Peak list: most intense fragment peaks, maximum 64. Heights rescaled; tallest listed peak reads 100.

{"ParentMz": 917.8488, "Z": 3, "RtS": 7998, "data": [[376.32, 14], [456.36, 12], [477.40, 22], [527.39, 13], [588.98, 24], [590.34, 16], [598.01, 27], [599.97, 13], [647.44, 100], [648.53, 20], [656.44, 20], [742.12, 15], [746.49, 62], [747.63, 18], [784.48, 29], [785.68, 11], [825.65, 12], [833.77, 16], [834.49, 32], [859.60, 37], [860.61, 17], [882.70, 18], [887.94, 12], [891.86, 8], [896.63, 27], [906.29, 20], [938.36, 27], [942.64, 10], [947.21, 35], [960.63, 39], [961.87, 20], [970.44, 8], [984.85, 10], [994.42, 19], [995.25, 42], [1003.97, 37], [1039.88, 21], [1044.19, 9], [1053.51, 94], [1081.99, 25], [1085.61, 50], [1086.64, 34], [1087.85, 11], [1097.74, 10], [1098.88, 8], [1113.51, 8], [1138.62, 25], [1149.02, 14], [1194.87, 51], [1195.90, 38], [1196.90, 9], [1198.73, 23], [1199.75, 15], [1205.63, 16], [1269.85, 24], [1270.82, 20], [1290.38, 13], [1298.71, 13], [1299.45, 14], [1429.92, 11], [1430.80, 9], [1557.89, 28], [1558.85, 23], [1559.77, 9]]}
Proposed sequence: (tmt)-LLAEQWDLAC(cam)QPHTLVGLTK(tmt) (99%)
Theoretical neutral mass: 2750.5195 Da | Explained intensity: 75% | Cleavages seen: 18 of 19 | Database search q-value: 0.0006 | Protein's organism: Paratrimastix pyriformis | Precursor neutral mass: 2750.525 Da
Ions assigned: 376.32: y1; 477.40: y2; 590.34: y3; 647.44: y4; 746.49: y5; 859.60: y6; 960.63: y7; 1097.74: y8; 1194.87: y9; 598.01: y9^2+; 742.12: y11^2+; 891.86: y14^2+; 984.85: y15^2+; 1113.51: y17^2+; 1149.02: y18^2+; 1205.63: y19^2+; 456.36: b2; 527.39: b3; 656.44: b4; 784.48: b5; 970.44: b6; 1085.61: b7; 1198.73: b8; 599.97: b8^2+; 1269.85: b9; 1557.89: b11; 896.63: b13^2+; 947.21: b14^2+; 1003.97: b15^2+; 1053.51: b16^2+; 1081.99: b17^2+; 882.70: y14-H2O^2+; 1044.19: b16-H2O^2+; 942.64: y7-H2O or a6; 648.53: y4 isotope; 747.63: y5 isotope; 860.61: y6 isotope; 1086.64: b7 isotope; 1098.88: y8 isotope; 1195.90: y9 isotope; 1199.75: b8 isotope; 1270.82: b9 isotope; 1558.85: b11 isotope

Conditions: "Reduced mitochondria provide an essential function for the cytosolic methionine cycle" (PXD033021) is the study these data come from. Derived from Paratrimastix pyriformis. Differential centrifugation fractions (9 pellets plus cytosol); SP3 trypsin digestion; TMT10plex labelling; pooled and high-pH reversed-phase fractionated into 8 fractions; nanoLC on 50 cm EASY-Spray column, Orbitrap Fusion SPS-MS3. Cleavage enzyme: trypsin. Spectra were acquired by CID fragmentation; the instrument was Orbitrap Fusion. Fragments were measured at unit resolution, so match them within 0.5 m/z.